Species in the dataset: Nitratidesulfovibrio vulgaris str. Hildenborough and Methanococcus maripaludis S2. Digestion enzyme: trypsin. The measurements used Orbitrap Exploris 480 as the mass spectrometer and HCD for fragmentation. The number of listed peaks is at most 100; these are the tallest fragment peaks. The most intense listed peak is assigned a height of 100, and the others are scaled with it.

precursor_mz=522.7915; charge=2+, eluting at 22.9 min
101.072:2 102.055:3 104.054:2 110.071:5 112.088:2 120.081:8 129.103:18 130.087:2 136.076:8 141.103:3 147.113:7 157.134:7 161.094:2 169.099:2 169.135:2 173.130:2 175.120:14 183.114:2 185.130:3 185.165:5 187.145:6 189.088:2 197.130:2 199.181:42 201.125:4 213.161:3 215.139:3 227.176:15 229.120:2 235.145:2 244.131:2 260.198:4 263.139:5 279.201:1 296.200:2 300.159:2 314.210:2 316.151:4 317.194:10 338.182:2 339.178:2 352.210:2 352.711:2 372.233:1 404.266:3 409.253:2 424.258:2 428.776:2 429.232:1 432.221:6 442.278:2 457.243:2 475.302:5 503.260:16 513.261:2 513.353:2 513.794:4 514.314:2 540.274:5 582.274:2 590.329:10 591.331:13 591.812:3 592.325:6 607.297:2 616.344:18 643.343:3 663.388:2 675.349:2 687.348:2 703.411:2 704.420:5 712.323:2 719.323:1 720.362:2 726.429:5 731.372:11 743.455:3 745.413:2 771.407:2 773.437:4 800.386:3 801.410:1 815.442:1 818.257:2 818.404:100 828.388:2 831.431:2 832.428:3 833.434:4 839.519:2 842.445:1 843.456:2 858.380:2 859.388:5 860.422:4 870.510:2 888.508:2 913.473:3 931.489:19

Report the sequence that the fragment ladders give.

For the precursor at m/z 522.7915 in charge state 2+, the neutral mass is 1043.568 Da.

y ladder, starting at 19.018 for water plus a proton, read from the C-terminus:
y1 175.120: +156.102 = R
y3 317.194: +142.074 = maybe A + A
y4 432.221: +115.027 = D
y5 503.260: +71.039 = A
y6 616.344: +113.084 = L/I
y7 731.372: +115.028 = D
y8 818.404: +87.032 = S
y9 931.489: +113.085 = L/I
Intact peptide (MH+) less the final y ion: 113.09 = L/I

Reading the b ions from the N-terminus, with a proton (1.007) as the start:
b2 227.176: +226.169 = maybe L/I + L/I
b3 314.210: +87.034 = S
b4 429.232: +115.022 = D

Result: LLSDLAD[142.074]R, incomplete where a mass is shown. L is written for L/I.

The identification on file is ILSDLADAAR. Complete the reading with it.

Gap 142.074 -> AA (142.074)
Total: 1043.561 Da calculated, 1043.568 Da from the precursor.

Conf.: 99%
Explained peaks:
| m/z | ion |
|---|---|
| 112.088 | immonium R-NH3 |
| 157.134 | int LA-CO |
| 173.130 | int LS-CO |
| 175.120 | y1 |
| 183.114 | int LS-H2O |
| 185.130 | int LA |
| 199.181 | a2 |
| 201.125 | int LS |
| 227.176 | b2 |
| 229.120 | int DL |
| 296.200 | b3-H2O |
| 300.159 | y6-NH3++ |
| 314.210 | b3 |
| 316.151 | int LSD |
| 317.194 | y3 |
| 429.232 | b4 |
| 432.221 | y4 |
| 457.243 | y9-H2O++ |
| 503.260 | y5 |
| 616.344 | y6 |
| 731.372 | y7 |
| 800.386 | y8-H2O |
| 818.404 | y8 |
| 913.473 | y9-H2O |
| 931.489 | y9 |